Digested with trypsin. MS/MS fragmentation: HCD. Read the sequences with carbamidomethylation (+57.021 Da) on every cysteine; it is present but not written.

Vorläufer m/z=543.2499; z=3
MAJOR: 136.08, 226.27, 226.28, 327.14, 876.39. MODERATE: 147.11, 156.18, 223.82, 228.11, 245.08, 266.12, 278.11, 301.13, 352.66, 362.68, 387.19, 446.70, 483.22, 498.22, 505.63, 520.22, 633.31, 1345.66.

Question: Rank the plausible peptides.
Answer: YHQHSVDQLDEEK
ID confidence: 99%

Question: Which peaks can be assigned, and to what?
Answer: 147.11 y1, 520.22 y4, 633.31 y5, 876.39 y7, 301.13 b2, 327.14 b5 2+, 498.22 b8 2+, 387.19 y3-H2O, 245.08 int DE, 266.12 int HQ, 136.08 immonium Y

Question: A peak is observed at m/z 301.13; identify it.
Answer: For m/z 301.13, the assignment is b2: the first 2 residues (YH), charge 1+.